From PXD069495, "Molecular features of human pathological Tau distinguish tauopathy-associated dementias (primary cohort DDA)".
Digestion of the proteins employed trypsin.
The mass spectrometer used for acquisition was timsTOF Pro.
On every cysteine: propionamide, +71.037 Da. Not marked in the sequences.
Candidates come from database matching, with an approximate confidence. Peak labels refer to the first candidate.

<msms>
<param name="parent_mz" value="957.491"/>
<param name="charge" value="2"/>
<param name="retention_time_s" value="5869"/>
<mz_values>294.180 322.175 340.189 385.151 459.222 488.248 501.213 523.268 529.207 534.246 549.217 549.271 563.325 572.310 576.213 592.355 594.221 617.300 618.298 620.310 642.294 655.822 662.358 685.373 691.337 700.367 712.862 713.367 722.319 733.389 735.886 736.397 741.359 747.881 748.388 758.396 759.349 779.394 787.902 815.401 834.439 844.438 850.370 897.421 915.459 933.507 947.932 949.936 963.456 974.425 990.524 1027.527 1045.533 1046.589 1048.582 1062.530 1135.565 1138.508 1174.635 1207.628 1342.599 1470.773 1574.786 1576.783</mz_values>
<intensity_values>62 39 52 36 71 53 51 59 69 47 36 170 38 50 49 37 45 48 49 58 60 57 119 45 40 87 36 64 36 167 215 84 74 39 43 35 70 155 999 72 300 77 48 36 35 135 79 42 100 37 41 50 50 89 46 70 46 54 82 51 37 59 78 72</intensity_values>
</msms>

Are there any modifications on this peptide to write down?
None to report.

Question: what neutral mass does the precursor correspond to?
1912.967 Da. Working: subtract the proton mass 1.00728 from the m/z, then multiply by 2.

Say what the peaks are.
b3-H2O (322.18), b3 (340.19), internal PCEQ (529.21), y4 (549.27), internal PCEQL (642.29), y5 (662.36), b6-H2O (722.32), y6 (733.39), internal PCEQLV (741.36), y13-NH3^2+ (779.39), y13^2+ (787.90), y7 (834.44), y14^2+ (844.44), b7-H2O (850.37), y8 (933.51), b8-H2O (963.46), y9 (1046.59), b9-H2O (1062.53), y10 (1174.64), y13 (1574.79)

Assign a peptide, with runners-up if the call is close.
1) EPIPCEQLVTALCDIK	very strong, 99%

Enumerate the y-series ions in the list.
y4, y5, y6, y7, y8, y9, y10, y13 and y14.

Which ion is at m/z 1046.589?
m/z 1046.589: y9, the last 9 residues (LVTALCDIK), charge 1+.

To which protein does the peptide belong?
Proteasome subunit alpha type-4 (PSMA4, P25789), residues 103 to 118.